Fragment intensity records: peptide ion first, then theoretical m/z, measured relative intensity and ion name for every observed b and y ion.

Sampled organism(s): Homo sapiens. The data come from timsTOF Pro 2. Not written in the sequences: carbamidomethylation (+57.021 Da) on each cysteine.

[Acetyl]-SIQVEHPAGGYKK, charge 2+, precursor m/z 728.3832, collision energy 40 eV
    ion at 720.4039, 1.00 <y7>
    ion at 275.2078, 0.74 <y2>
    ion at 736.3624, 0.74 <b6>
    ion at 371.1925, 0.71 <b3>
    ion at 904.4523, 0.58 <b8>
    ion at 1181.5586, 0.58 <b11>
    ion at 1085.5739, 0.55 <y10>
    ion at 552.3140, 0.50 <y5>
    ion at 1309.6536, 0.49 <b12>
    ion at 599.3035, 0.45 <b5>
    ion at 1018.4952, 0.43 <b10>
    ion at 857.4628, 0.40 <y8>
    ion at 986.5054, 0.39 <y9>
    ion at 470.2609, 0.33 <b4>
    ion at 438.2711, 0.23 <y3>
    ion at 1213.6324, 0.23 <y11>
    ion at 1326.7164, 0.13 <y12>

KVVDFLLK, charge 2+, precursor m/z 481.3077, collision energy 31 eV
    ion at 833.5131, 1.00 <y7>
    ion at 734.4447, 0.98 <y6>
    ion at 260.1969, 0.97 <y2>
    ion at 702.4185, 0.64 <b6>
    ion at 442.2660, 0.63 <b4>
    ion at 520.3494, 0.49 <y4>
    ion at 635.3763, 0.36 <y5>
    ion at 589.3344, 0.22 <b5>

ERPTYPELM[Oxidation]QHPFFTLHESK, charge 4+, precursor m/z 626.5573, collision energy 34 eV
    ion at 647.3148, 1.00 <b5>
    ion at 484.2514, 0.79 <b4>
    ion at 553.2875, 0.77 <y9^2>
    ion at 928.9536, 0.57 <y15^2>
    ion at 1008.5149, 0.56 <y8>
    ion at 363.1874, 0.51 <y3>
    ion at 383.2037, 0.49 <b3>
    ion at 821.8878, 0.45 <b13^2>
    ion at 699.8271, 0.44 <b11^2>
    ion at 500.2463, 0.43 <y4>
    ion at 621.8170, 0.41 <y10^2>
    ion at 815.9059, 0.40 <y13^2>
    ion at 613.3304, 0.39 <y5>
    ion at 234.1448, 0.38 <y2>
    ion at 895.4219, 0.38 <b14^2>
    ion at 1105.5676, 0.36 <y9>
    ion at 861.4465, 0.32 <y7>
    ion at 873.4101, 0.31 <b7>
    ion at 744.3675, 0.21 <b6>
    ion at 986.4942, 0.21 <b8>
    ion at 1242.6266, 0.20 <y10>
    ion at 1133.5295, 0.08 <b9>
    ion at 631.2977, 0.06 <b10^2>

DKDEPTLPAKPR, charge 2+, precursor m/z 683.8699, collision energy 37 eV
    ion at 244.1292, 1.00 <b2>
    ion at 568.3566, 0.90 <y5>
    ion at 1008.5837, 0.84 <y9>
    ion at 879.5411, 0.82 <y8>
    ion at 681.4406, 0.75 <y6>
    ion at 799.3832, 0.55 <b7>
    ion at 1123.6106, 0.53 <y10>
    ion at 488.1987, 0.51 <b4>
    ion at 896.4360, 0.50 <b8>
    ion at 782.4883, 0.40 <y7>
    ion at 1095.5681, 0.40 <b10>
    ion at 1192.6208, 0.39 <b11>
    ion at 686.2991, 0.08 <b6>

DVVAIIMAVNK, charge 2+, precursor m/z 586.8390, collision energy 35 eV
    ion at 360.2242, 1.00 <y3>
    ion at 675.3858, 0.77 <y6>
    ion at 859.5070, 0.74 <y8>
    ion at 385.2082, 0.73 <b4>
    ion at 562.3018, 0.59 <y5>
    ion at 314.1711, 0.54 <b3>
    ion at 788.4698, 0.51 <y7>
    ion at 215.1026, 0.47 <b2>
    ion at 813.4539, 0.30 <b8>
    ion at 958.5754, 0.20 <y9>
    ion at 498.2922, 0.07 <b5>

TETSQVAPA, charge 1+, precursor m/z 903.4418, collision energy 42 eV
    ion at 717.3414, 1.00 <b7>
    ion at 485.2718, 0.46 <y5>
    ion at 646.3043, 0.41 <b6>
    ion at 673.3516, 0.36 <y7>
    ion at 547.2358, 0.30 <b5>
    ion at 814.3941, 0.25 <b8>

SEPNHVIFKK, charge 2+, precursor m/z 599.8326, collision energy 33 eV
    ion at 982.5833, 1.00 <y8>
    ion at 535.3602, 0.86 <y4>
    ion at 634.4286, 0.76 <y5>
    ion at 428.1776, 0.74 <b4>
    ion at 664.3049, 0.69 <b6>
    ion at 885.5305, 0.67 <y7>
    ion at 422.2762, 0.63 <y3>
    ion at 777.3890, 0.60 <b7>
    ion at 1052.5524, 0.60 <b9>
    ion at 924.4574, 0.43 <b8>
    ion at 565.2365, 0.30 <b5>
    ion at 771.4875, 0.27 <y6>